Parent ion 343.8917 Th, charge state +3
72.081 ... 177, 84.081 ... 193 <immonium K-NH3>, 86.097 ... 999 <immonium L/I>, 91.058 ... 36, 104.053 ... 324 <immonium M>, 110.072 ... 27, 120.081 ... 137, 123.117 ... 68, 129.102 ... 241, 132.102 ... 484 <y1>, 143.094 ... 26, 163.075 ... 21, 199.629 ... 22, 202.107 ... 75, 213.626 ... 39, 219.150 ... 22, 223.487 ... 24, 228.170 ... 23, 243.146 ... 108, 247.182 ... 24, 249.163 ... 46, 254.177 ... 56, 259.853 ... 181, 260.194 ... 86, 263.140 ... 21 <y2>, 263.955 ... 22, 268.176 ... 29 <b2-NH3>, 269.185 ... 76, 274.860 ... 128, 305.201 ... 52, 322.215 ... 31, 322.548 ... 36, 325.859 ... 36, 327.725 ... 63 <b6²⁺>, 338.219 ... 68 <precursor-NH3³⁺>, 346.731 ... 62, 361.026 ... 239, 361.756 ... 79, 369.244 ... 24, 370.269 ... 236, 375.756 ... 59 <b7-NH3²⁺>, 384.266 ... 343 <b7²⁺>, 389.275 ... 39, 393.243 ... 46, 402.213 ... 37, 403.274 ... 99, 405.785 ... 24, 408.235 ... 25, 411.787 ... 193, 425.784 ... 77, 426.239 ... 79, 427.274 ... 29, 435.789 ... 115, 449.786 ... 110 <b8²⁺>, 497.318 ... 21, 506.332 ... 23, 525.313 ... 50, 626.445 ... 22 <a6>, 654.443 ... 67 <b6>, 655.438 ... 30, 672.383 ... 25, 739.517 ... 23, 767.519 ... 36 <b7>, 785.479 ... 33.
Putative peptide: KRLKGALML, highly likely
Explained intensity: 45%
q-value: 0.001
Taxon: Homo sapiens
Order not fixed by the main ion series: K1-A6

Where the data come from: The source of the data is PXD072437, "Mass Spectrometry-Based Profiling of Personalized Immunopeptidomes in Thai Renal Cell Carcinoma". Sample organism: Homo sapiens. Tissue pulverised and lysed; HLA class I complexes immunopurified with W6/32 antibody on Protein G; peptides eluted in 10% acetic acid; offline RP-HPLC into 11 pooled fractions; nano LC-MS/MS on Q Exactive, label-free. Conditions of this sample: material: kidney tumour tissue; clinical group: renal cell carcinoma; extract: HLA class I immunopeptides (W6/32 immunoprecipitation); fraction: 3. Measurement was carried out with no protease digestion. Source instrument: Q Exactive HF.